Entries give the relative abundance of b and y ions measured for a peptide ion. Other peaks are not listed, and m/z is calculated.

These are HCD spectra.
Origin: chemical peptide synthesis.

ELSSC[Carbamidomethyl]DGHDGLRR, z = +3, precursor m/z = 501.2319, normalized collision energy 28
175.119|0.02 (y1)
243.134|0.04 (b2)
251.166|0.08 (y4²⁺)
308.680|0.02 (y5²⁺)
377.209|0.01 (y6²⁺)
405.720|0.21 (y7²⁺)
463.234|0.18 (y8²⁺)
501.326|0.03 (y4)
543.249|0.31 (y9²⁺)
586.765|0.37 (y10²⁺)
630.281|1.00 (y11²⁺)
686.823|0.04 (y12²⁺)

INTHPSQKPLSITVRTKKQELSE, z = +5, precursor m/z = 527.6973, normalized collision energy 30
148.060|0.65 (y1)
228.134|0.22 (b2)
233.624|0.04 (b4²⁺)
235.092|0.46 (y2)
329.182|0.03 (b3)
335.182|0.01 (b9³⁺)
348.177|0.03 (y3)
372.877|0.01 (b10³⁺)
440.249|0.01 (y11³⁺)
453.743|0.05 (b8²⁺)
466.241|0.14 (b4)
502.270|0.09 (b9²⁺)
558.812|0.04 (b10²⁺)
559.812|0.03 (y9²⁺)
577.000|0.67 (y15³⁺)
602.328|0.04 (b11²⁺)
619.698|0.04 (y16³⁺)
659.870|0.19 (y11²⁺)
677.401|0.03 (b18³⁺)
691.395|0.16 (y18³⁺)
716.412|0.13 (y12²⁺)
723.746|1.00 (y19³⁺)
733.373|0.03 (y6)
759.928|0.41 (y13²⁺)
763.101|0.08 (b20³⁺)
769.432|0.15 (y20³⁺)
778.384|0.05 (b7)
816.470|0.13 (y14²⁺)
864.996|0.56 (y15²⁺)
906.479|0.04 (b8)
929.044|0.03 (y16²⁺)
1036.589|0.03 (y18²⁺)

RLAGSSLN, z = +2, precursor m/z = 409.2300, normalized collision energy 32
133.061|1.00 (y1)
246.145|0.03 (y2)
270.192|0.03 (b2)
341.230|0.04 (b3)
398.251|0.06 (b4)
485.283|0.09 (b5)
572.315|0.83 (b6)
685.399|0.33 (b7)

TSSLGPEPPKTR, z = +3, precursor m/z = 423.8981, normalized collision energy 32
175.119|0.05 (y1)
189.087|0.19 (b2)
251.161|0.05 (y4²⁺)
276.119|0.02 (b3)
276.167|0.04 (y2)
299.687|0.77 (y5²⁺)
404.262|0.03 (y3)
412.735|0.23 (y7²⁺)
441.246|0.81 (y8²⁺)
446.225|0.02 (b5)
497.788|0.10 (y9²⁺)
501.314|0.31 (y4)
541.304|0.09 (y10²⁺)
584.820|0.04 (y11²⁺)
598.367|1.00 (y5)
727.410|0.09 (y6)
824.462|0.11 (y7)
881.484|0.18 (y8)

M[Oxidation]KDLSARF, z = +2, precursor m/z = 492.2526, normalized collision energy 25
166.086|0.05 (y1)
276.138|0.26 (b2)
322.187|0.02 (y2)
391.165|0.17 (b3)
393.224|0.08 (y3)
409.713|0.17 (b7²⁺)
480.257|0.30 (y4)
504.249|0.07 (b4)
593.341|0.36 (y5)
708.367|1.00 (y6)
818.419|0.02 (b7)
836.462|0.12 (y7)

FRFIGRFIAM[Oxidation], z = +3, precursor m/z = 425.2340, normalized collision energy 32
166.053|0.49 (y1)
237.090|0.14 (y2)
304.177|0.12 (b2)
389.230|1.00 (b6²⁺)
451.245|0.08 (b3)
462.764|0.67 (b7²⁺)
519.306|0.67 (b8²⁺)
554.824|0.31 (b9²⁺)
564.329|0.07 (b4)

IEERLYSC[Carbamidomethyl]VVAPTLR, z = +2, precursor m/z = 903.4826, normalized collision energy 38
175.119|0.90 (y1)
243.134|0.32 (b2)
288.203|0.13 (y2)
372.177|0.15 (b3)
389.251|0.03 (y3)
486.303|0.35 (y4)
528.278|0.27 (b4)
557.341|0.35 (y5)
641.362|0.04 (b5)
656.409|0.21 (y6)
717.898|0.35 (y12²⁺)
755.477|0.17 (y7)
782.419|1.00 (y13²⁺)
804.425|0.03 (b6)
891.457|0.08 (b7)
915.508|0.25 (y8)
1002.540|0.55 (y9)
1051.488|0.23 (b8)
1150.556|0.20 (b9)
1165.603|0.45 (y10)
1249.625|0.21 (b10)
1278.688|0.38 (y11)
1320.662|0.27 (b11)

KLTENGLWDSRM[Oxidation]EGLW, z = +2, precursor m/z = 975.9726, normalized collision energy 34
205.097|0.67 (y1)
242.186|0.78 (b2)
318.181|0.22 (y2)
343.234|0.48 (b3)
472.277|0.41 (b4)
586.320|0.19 (b5)
643.341|0.19 (b6)
650.836|0.11 (b11²⁺)
724.354|0.07 (b12²⁺)
756.425|0.44 (b7)
788.875|0.11 (b13²⁺)
807.382|0.11 (y6)
817.386|0.15 (b14²⁺)
873.928|0.19 (b15²⁺)
894.414|1.00 (y7)
942.504|0.19 (b8)
1009.441|0.44 (y8)
1057.531|0.52 (b9)
1144.563|0.07 (b10)
1195.520|0.59 (y9)
1308.604|0.07 (y10)
1365.626|0.19 (y11)
1479.669|0.07 (y12)

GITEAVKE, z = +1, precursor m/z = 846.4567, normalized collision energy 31
171.113|0.13 (b2)
272.160|0.22 (b3)
276.155|1.00 (y2)
375.224|0.32 (y3)
401.203|0.32 (b4)
446.261|0.33 (y4)
472.240|0.95 (b5)
571.309|0.37 (b6)
575.304|0.11 (y5)
676.351|0.20 (y6)